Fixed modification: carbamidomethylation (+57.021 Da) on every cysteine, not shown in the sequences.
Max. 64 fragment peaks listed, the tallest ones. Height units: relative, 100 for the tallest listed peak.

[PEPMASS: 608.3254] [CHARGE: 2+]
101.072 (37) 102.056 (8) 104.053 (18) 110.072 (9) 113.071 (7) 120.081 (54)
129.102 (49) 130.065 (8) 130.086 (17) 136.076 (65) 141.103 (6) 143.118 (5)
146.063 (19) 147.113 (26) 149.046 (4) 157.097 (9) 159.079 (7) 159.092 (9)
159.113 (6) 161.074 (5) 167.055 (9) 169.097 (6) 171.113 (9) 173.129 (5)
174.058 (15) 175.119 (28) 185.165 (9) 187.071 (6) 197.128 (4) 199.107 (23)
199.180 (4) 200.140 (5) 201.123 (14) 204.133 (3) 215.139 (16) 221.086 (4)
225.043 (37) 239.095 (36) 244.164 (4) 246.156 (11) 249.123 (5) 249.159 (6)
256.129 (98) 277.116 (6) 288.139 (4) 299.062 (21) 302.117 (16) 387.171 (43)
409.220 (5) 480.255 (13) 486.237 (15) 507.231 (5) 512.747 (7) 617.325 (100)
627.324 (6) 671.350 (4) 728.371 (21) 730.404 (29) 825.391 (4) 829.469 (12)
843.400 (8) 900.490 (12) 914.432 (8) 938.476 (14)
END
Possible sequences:
1. [Formyl]-AVGMVIPSTQGK (0.90)
Formula: C52H90N14O17S
Calculated monoisotopic mass: 1214.6329 Da
Mass error: +2.7 ppm
Bonds covered: 7 of 11
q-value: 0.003
Neutral mass: 1214.636 Da
Ions assigned: [(101.072, "imm. Q"), (104.053, "imm. M"), (129.102, "y1-H2O"), (130.086, "y1-NH3"), (147.113, "y1"), (171.113, "a2"), (199.107, "b2"), (204.133, "y2"), (256.129, "b3"), (288.139, "int. VGM"), (387.171, "b4"), (486.237, "b5"), (617.325, "y6"), (730.404, "y7"), (829.469, "y8")]

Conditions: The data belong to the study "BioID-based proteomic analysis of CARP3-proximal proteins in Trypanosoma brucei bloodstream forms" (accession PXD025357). Biological source: Trypanosoma brucei. BioID streptavidin enrichment; short SDS-PAGE single band, reduction, alkylation, in-gel trypsin digest; nanoLC C18 108 min gradient on Q Exactive, positive mode, top-12 data-dependent HCD. Sample details: material: cells; time: bloodstream form. Digest: trypsin. The mass spectrometer was Q Exactive. The peak lists were processed by MaxQuant, which moves fragments of known charge to their 1+ m/z.